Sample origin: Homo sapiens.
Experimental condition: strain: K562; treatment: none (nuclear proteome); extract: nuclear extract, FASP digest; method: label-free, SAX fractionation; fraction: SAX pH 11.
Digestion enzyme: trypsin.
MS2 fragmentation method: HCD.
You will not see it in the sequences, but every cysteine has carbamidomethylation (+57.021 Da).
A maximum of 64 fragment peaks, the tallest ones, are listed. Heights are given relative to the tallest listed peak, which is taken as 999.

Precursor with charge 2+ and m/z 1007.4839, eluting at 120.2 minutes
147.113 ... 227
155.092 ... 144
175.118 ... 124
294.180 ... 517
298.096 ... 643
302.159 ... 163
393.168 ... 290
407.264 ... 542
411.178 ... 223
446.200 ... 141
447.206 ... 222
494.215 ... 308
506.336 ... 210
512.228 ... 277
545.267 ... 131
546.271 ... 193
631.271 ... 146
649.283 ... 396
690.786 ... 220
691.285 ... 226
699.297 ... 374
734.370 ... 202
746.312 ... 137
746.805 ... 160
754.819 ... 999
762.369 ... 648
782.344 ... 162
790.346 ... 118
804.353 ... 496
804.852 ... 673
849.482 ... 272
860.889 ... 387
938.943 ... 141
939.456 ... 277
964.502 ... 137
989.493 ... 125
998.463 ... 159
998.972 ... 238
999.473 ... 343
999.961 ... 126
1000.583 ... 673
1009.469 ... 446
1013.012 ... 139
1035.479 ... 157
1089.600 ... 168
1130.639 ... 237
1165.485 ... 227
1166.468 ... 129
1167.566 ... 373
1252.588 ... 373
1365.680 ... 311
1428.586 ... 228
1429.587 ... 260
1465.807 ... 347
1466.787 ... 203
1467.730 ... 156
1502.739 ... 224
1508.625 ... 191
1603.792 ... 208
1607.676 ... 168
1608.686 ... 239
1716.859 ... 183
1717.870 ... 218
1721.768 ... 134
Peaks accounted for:
- y1, 147.113
- y2, 294.180
- y3, 407.264
- y4, 506.336
- y7, 849.482
- y8, 964.502
- y10, 1252.588
- y11, 1365.680
- y12, 1502.739
- y13, 1603.792
- y14, 1716.859
- y15 2+, 938.943
- b2, 298.096
- b3, 411.178
- b4, 512.228
- b5, 649.283
- b6, 762.369
- b9, 1165.485
- b11 2+, 690.786
- b12, 1508.625
- b12 2+, 754.819
- b13, 1607.676
- b13 2+, 804.353
- b14 2+, 860.889
- b3-H2O, 393.168
- b4-H2O, 494.215
- b5-H2O, 631.271
- b12-NH3 2+, 746.312
- a6, 734.370
- p-H2O 2+, 998.463
- p-NH3 2+, 998.972
- b11 2+ isotope, 691.285
- b13 2+ isotope, 804.852
- p-NH3 2+ isotope, 999.473
- b13 isotope, 1608.686
- y14 isotope, 1717.870
Peptide call: HCLTHICQDTNQVLFK
Match confidence: 99%
PTMs: only the fixed ones; Molecular formula: C86H136N26O26S2; Bonds covered: 13 of 15; Observed mass: 2012.953 Da; Order not shown by the fragments: C7-Q8, T10-N11